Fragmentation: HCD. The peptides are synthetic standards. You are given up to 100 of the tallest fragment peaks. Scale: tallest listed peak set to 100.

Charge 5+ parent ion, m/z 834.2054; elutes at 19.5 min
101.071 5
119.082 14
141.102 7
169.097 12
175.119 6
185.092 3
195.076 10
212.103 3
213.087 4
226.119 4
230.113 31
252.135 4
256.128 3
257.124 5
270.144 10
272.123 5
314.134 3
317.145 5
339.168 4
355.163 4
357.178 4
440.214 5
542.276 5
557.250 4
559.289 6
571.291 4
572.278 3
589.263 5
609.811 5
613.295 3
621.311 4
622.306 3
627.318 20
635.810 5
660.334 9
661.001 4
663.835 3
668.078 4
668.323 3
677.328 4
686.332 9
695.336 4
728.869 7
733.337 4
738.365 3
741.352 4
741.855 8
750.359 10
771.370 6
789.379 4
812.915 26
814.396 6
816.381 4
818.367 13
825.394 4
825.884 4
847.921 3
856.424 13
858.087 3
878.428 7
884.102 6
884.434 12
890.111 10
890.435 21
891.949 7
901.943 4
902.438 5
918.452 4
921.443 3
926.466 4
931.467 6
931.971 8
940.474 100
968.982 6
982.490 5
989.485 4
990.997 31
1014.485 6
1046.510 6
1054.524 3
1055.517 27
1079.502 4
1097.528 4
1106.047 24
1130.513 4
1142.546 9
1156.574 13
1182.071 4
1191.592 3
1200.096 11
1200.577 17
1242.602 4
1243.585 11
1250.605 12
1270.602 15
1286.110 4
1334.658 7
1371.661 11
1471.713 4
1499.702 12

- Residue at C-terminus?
  That is arginine (R).

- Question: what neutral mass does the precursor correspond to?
  4165.991 Da, calculated as (m/z − 1.00728) × 5.

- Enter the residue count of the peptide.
  39 residues long.

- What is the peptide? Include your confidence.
  1. TQSEESRPQSLQQPATSTTETPASPAHTTPQTQSTSGRR | 0.99

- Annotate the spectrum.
  175.119: y1, 559.289: y10²⁺, 609.811: y11²⁺, 660.334: y12²⁺, 728.869: y13²⁺, 812.915: y15²⁺, 542.276: y15³⁺, 856.424: y16²⁺, 571.291: y16³⁺, 891.949: y17²⁺, 940.474: y18²⁺, 627.318: y18³⁺, 990.997: y19²⁺, 661.001: y19³⁺, 1055.517: y20²⁺, 1106.047: y21²⁺, 1156.574: y22²⁺, 771.370: y22³⁺, 1200.096: y23²⁺, 1250.605: y24²⁺, 1286.110: y25²⁺, 1334.658: y26²⁺, 890.111: y26³⁺, 230.113: b2, 317.145: b3, 818.367: b7, 1130.513: b10, 1243.585: b11, 622.306: b11²⁺, 1371.661: b12, 686.332: b12²⁺, 1499.702: b13, 750.359: b13²⁺, 847.921: y16-NH3²⁺, 931.467: y18-H2O²⁺, 931.971: y18-NH3²⁺, 982.490: y19-NH3²⁺, 1046.510: y20-H2O²⁺, 1097.528: y21-NH3²⁺, 212.103: b2-H2O, 213.087: b2-NH3, 557.250: b10-NH3²⁺, 613.295: b11-H2O²⁺, 677.328: b12-H2O²⁺, 741.352: b13-H2O²⁺, 741.855: b13-NH3²⁺, 825.394: b15-H2O²⁺, 825.884: b15-NH3²⁺, 1471.713: a13, 141.102: internal-PA-CO, 169.097: internal-PA, 185.092: internal-SP, 226.119: internal-PQ, 252.135: internal-PAT-H2O, 256.128: internal-PAS, 257.124: internal-QQ, 270.144: internal-PAT, 357.178: internal-PATS, 101.071: imm(Q)

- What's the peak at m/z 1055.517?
  The identity of the m/z 1055.517 peak is y20²⁺: the last 20 residues (ETPASPAHTTPQTQSTSGRR), charge 2+.

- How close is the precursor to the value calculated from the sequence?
  The calculated m/z comes out at 834.2045, for an error of +1.1 ppm.

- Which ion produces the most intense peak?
  Identity of m/z 940.474: y18²⁺ - the last 18 residues (PASPAHTTPQTQSTSGRR), charge 2+.

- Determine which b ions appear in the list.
  b2, b3, b7, b10, b11, b12 and b13.